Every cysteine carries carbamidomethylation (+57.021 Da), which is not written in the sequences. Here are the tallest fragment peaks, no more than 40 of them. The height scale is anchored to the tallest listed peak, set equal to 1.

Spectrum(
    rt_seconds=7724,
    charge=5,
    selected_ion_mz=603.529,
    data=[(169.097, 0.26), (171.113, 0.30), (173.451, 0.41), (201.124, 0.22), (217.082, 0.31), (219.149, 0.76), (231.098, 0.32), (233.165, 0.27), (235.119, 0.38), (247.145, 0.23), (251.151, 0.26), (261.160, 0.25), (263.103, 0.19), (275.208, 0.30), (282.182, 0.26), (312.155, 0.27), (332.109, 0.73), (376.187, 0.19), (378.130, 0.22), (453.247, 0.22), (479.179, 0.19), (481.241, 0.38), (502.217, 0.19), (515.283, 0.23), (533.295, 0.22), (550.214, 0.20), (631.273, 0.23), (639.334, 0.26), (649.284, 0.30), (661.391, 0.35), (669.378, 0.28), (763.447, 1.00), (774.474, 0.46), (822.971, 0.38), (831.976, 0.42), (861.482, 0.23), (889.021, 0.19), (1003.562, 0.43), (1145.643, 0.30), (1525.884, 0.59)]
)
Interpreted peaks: 275.21 y_2; 533.30 y_4; 661.39 y_5; 774.47 y_6; 1145.64 y_9; 1525.88 y_13; 763.45 y_13 2+; 831.98 y_14 2+; 1003.56 y_17 2+; 669.38 y_17 3+; 171.11 b_2; 502.22 b_5; 649.28 b_6; 515.28 y_4-H2O; 822.97 y_14-H2O 2+; 631.27 b_6-H2O; 169.10 int(PA); 201.12 int(VT); 217.08 int(TD); 219.15 int(FV-CO); 231.10 int(TE); 233.17 int(FL-CO); 235.12 int(HP); 247.15 int(FV); 251.15 int(IH); 261.16 int(FL); 263.10 int(DF); 282.18 int(PAL); 332.11 int(TDD); 376.19 int(DFL); 378.13 int(DDF); 479.18 int(TDDF); 481.24 int(TEIH); 639.33 int(PALVEE)
Proposed sequence: AVTDDFLFVTEIHPALVEEILKEEKK
How sure: 0.90
Modified residues: none
Formula: C139H221N31O43
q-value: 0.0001
Species: Fusobacterium nucleatum
Neutral mass: 3012.609 Da
Stretches of unproven order: A1-V2, T3-D5, L7-V9, T10-I12, P14-V17, E18-I20

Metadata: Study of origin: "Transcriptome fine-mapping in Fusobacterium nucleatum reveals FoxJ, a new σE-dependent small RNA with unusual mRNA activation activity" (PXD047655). The sample analysed here came from Fusobacterium nucleatum subsp. nucleatum ATCC 23726. The sample: strain: ATCC 23726; material: cells; genome: NZ_CP028109.1. The peptides result from digestion with trypsin. The measurements used Orbitrap Fusion as the mass spectrometer and HCD for fragmentation.